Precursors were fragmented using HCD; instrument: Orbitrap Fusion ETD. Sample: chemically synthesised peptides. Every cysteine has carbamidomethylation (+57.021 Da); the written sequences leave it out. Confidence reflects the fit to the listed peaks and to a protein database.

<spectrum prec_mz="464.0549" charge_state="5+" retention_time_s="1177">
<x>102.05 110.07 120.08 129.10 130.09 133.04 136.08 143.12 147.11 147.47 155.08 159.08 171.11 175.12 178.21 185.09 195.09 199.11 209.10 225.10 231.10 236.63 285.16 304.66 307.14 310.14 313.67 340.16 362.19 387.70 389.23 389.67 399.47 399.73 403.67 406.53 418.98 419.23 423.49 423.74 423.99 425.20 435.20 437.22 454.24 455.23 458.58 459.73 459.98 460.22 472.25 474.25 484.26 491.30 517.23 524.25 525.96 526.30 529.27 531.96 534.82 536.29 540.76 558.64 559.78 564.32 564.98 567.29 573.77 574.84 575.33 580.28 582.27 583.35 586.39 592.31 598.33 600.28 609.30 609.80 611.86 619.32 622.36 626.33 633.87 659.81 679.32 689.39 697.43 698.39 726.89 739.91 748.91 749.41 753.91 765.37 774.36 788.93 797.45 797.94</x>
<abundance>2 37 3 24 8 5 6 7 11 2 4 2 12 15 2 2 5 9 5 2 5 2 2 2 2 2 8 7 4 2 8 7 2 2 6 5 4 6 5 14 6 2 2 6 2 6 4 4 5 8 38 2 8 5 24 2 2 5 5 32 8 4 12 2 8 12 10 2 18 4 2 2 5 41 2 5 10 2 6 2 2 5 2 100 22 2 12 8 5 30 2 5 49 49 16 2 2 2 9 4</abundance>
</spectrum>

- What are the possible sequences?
  LRSDPGPPTETPSQRPSPLKR
Reliability: secure

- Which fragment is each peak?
  626.33 -> b6+, 749.41 -> y13++ 13C, 748.91 -> y13++, 583.35 -> y10++, 472.25 -> b4+, 531.96 -> y14+++, 698.39 -> y12++, 633.87 -> y11++, 175.12 -> y1+, 171.11 -> PT-CO internal, 564.32 -> y15+++, 598.33 -> a6+, 199.11 -> PT internal, 389.23 -> y10+++, 534.82 -> y9++, 313.67 -> b6++, 689.39 -> y12-H2O++, 455.23 -> b4-NH3+, 609.30 -> b6-NH3+, 231.10 -> TE internal, 491.30 -> y8++, 739.91 -> y13-H2O++, 697.43 -> y6+, 362.19 -> b7++, 574.84 -> y10-NH3++, 155.08 -> PG internal, 185.09 -> PS internal, 575.33 -> y10-NH3++ 13C, 425.20 -> PPTE internal, 102.05 -> Imm-E, 285.16 -> b5++, 304.66 -> b6-H2O++, 236.63 -> b4++, 788.93 -> y14-NH3++, 454.24 -> b4-H2O+, 567.29 -> b11-H2O++

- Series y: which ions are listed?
  y1, y6, y8, y9, y10, y11, y12, y13, y14 and y15.

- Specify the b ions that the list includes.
  b4, b5, b6 and b7.

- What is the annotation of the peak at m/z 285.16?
  m/z 285.16, ion b5++, the first 5 residues (LRSDP), charge 2+.